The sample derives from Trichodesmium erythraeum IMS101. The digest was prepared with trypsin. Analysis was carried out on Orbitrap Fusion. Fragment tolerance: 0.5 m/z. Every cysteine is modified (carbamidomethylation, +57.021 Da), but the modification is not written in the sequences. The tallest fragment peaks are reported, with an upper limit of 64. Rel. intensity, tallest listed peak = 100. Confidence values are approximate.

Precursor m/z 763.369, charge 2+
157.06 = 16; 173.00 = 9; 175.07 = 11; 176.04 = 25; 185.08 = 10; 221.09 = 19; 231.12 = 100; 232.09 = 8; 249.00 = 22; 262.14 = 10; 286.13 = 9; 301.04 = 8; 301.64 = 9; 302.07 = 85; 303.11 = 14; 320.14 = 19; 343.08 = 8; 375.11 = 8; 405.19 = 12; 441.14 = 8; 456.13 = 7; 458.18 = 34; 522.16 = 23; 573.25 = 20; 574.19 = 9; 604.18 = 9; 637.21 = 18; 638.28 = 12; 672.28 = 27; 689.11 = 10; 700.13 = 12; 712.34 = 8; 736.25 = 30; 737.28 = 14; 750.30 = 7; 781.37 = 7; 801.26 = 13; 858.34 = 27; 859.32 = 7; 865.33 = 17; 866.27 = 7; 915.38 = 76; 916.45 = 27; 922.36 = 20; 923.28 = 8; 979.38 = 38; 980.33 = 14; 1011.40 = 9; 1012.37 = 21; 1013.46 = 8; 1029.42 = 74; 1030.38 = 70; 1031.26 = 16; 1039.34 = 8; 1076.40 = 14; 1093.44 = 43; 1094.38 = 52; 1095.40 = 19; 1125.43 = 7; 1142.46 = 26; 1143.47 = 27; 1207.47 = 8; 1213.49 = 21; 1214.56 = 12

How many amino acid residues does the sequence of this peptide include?
Residues: 14.

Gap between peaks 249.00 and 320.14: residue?
Observed 71.14, residue mass 71.04, matched to alanine (A).

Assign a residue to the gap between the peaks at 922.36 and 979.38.
Measured gap 57.02 versus residue mass 57.02: a match to glycine (G).

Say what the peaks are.
y1+ +R 175.07, y2+ +S 262.14, y3+ +L 375.11, y4+ +M(ox) 522.16, y5+ +D 637.21, y6+ +V 736.25, y7+ +E 865.33, y8+ +G 922.36, y9+ +G 979.38, y10+ +N 1093.44, b2+ +FT 249.00, b3+ +A 320.14, b6+ +LNG 604.18, y1-H2O+ 157.06, y10-NH3+ 1076.40, b2-H2O+ 231.12, b3-H2O+ 302.07, a2+ 221.09, a4+ 405.19, y6+ M+1 737.28, y7+ M+1 866.27, y8+ M+1 923.28, y9+ M+1 980.33

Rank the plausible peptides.
1) FTALNGGEVDM(ox)LSR (0.99)

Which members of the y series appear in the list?
y1, y2, y3, y4, y5, y6, y7, y8, y9 and y10.

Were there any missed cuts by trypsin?
It has none.